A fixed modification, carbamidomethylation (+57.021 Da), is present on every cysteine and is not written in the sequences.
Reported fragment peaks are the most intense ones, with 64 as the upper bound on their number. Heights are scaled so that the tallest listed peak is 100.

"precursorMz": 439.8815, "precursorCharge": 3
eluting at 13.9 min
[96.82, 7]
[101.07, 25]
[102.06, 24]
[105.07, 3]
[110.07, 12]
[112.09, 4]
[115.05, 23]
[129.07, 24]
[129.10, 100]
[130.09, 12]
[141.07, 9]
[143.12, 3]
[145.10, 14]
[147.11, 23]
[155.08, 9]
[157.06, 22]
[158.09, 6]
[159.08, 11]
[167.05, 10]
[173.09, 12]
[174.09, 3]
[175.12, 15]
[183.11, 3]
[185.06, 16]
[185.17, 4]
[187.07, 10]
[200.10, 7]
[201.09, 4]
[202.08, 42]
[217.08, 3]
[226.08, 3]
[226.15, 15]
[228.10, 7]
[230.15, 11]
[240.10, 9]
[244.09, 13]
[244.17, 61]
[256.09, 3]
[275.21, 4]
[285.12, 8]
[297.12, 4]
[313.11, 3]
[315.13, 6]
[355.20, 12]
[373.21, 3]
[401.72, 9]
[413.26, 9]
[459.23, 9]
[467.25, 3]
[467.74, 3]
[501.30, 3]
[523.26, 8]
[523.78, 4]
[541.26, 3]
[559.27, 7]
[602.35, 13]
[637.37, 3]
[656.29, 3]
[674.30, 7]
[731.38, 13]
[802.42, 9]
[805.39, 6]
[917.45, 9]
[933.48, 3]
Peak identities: 129.10 y1-H2O; 244.17 y2; 202.08 b2; 102.06 imm(E); 147.11 y1; 185.06 b2-NH3; 226.15 y2-H2O; 602.35 y5; 731.38 y6; 244.09 int. GAD; 130.09 y1-NH3; 355.20 y3-H2O; 459.23 y8++; 802.42 y7; 401.72 y7++; 917.45 y8; 523.26 y10++; 200.10 int. AGA; 315.13 int. AGAD; 313.11 b4-NH3; 174.09 a2; 501.30 y4; 256.09 b3-NH3; 373.21 y3
ID: SNAGADAETKEPK
Confidence in the match: secure, 99%
PTMs: none
Monoisotopic mass: 1316.6208 Da
Precursor error: +1.4 ppm
Share of listed intensity explained: 56%
Bonds covered: 10 of 12
Source protein: Acrosomal protein KIAA1210 (KIAA1210, Q9ULL0)
Location: 1602-1614
Taxon: Homo sapiens
Observed mass: 1316.623 Da
Order not shown by the fragments: S1-N2, G4-A5

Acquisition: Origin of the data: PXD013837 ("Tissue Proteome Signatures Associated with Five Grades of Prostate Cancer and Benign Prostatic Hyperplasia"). Derived from Homo sapiens. The sample: material: prostate tissue; clinical group: benign prostatic hyperplasia. Peptides were generated by digestion with trypsin. These are HCD spectra acquired on Q Exactive.